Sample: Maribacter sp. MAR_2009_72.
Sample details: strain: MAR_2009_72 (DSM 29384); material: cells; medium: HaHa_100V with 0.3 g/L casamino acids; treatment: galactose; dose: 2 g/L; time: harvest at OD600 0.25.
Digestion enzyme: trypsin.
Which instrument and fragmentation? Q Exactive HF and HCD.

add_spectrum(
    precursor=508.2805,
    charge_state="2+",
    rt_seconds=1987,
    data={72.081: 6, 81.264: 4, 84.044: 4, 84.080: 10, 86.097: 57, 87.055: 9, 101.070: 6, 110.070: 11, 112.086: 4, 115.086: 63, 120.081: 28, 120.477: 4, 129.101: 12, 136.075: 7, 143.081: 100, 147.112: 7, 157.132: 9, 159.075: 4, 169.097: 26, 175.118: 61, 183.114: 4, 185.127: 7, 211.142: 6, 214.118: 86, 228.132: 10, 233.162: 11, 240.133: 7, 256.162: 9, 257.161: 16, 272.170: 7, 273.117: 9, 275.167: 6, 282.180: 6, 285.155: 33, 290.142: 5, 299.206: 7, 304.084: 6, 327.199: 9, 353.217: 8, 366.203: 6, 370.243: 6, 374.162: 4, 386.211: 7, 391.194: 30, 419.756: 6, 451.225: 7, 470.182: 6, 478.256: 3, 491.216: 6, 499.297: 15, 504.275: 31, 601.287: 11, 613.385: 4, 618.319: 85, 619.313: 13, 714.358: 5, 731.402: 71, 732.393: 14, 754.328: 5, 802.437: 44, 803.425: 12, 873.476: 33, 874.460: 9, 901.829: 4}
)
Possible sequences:
1. AAAALNLTDR (near certain)
Modified residues: none
Bonds covered: 8 of 9
Precursor neutral mass: 1014.546 Da
Order not fixed by the main ion series: none
Peaks accounted for: 175.118 -> y1, 290.142 -> y2, 391.194 -> y3, 504.275 -> y4, 618.319 -> y5, 731.402 -> y6, 366.203 -> y6++, 802.437 -> y7, 873.476 -> y8, 143.081 -> b2, 214.118 -> b3, 285.155 -> b4, 273.117 -> y2-NH3, 374.162 -> y3-NH3, 601.287 -> y5-NH3, 115.086 -> a2, 257.161 -> a4, 157.132 -> int AL-CO, 185.127 -> int AL, 228.132 -> int LN, 256.162 -> int AAL, 327.199 -> int AAAL, 86.097 -> immonium L/I, 87.055 -> immonium N, 112.086 -> immonium R-NH3